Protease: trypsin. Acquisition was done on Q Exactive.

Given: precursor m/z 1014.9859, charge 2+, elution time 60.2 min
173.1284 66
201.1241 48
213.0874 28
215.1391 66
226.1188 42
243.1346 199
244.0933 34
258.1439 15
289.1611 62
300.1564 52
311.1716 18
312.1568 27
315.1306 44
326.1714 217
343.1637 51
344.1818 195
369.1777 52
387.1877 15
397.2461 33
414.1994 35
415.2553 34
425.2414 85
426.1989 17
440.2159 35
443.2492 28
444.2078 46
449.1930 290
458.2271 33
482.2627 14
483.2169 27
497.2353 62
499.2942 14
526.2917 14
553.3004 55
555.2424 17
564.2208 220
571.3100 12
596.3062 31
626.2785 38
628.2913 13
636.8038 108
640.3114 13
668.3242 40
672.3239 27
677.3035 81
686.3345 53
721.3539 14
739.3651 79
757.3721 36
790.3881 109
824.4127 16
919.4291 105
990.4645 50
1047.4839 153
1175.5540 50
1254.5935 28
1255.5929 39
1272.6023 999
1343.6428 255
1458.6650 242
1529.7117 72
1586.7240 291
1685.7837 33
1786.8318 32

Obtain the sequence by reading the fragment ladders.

The precursor, m/z 1014.9859 with charge state 2+, has neutral mass 2027.957 Da.

y-ion series, C-terminus onward, starting at 19.018 (water plus a proton):
y? 289.1611: +270.1433 = a gap, perhaps N + R
y? 449.1930: +160.0319 = C(+57.02)
y? 564.2208: +115.0278 = D
y? 677.3035: +113.0827 = L/I
y? 790.3881: +113.0846 = L/I
y? 919.4291: +129.0410 = E
y? 990.4645: +71.0354 = A
y? 1047.4839: +57.0194 = G
y? 1175.5540: +128.0701 = Q
y? 1272.6023: +97.0483 = P
y? 1343.6428: +71.0405 = A
y? 1458.6650: +115.0222 = D
y? 1529.7117: +71.0467 = A
y? 1586.7240: +57.0123 = G
y? 1685.7837: +99.0597 = V
y? 1786.8318: +101.0481 = T
The whole peptide (MH+) lies 242.13 above the last y ion, matching a gap, perhaps E + L/I, or K + N

With a proton (1.007) as the starting point, the b ladder from the N-terminus reads:
b2 243.1346: +242.1273 = a gap, perhaps E + L/I, or K + N
b3 344.1818: +101.0472 = T
b4 443.2492: +99.0674 = V
b? 571.3100: +128.0608 = a gap, perhaps Q, or A + G
b? 686.3345: +115.0245 = D
b? 757.3721: +71.0376 = A

These singly charged ions give only part of the sequence: {242.1273}TVGADAPQGAELLDC(cam){270.1433}. L is written for L/I.

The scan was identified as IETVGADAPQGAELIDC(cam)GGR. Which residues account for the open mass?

242.1273 Da is IE, whose residues add up to 242.127.
270.1433 Da is GGR, whose residues add up to 270.144.
Its calculated mass is 2027.958 Da, and the precursor gives 2027.957.

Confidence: confident
Peak annotations: 289.16: y3 | 449.19: y4 | 564.22: y5 | 677.30: y6 | 790.39: y7 | 919.43: y8 | 990.46: y9 | 1047.48: y10 | 1175.55: y11 | 1272.60: y12 | 636.80: y12^2 | 1343.64: y13 | 672.32: y13^2 | 1458.67: y14 | 1529.71: y15 | 1586.72: y16 | 1685.78: y17 | 1786.83: y18 | 243.13: b2 | 344.18: b3 | 443.25: b4 | 571.31: b6 | 686.33: b7 | 757.37: b8 | 1254.59: y12-H2O | 628.29: y12-NH3^2 | 326.17: b3-H2O | 425.24: b4-H2O | 482.26: b5-H2O | 553.30: b6-H2O | 668.32: b7-H2O | 739.37: b8-H2O | 215.14: a2 | 415.26: a4 | 173.13: int. TV-CO | 201.12: int. TV | 226.12: int. PQ | 244.09: int. GAD | 258.14: int. TVG | 315.13: int. GADA | 343.16: int. VGAD | 387.19: int. ETVG | 483.22: int. PQGAE | 596.31: int. PQGAEL | 1255.59: y12-H2O iso1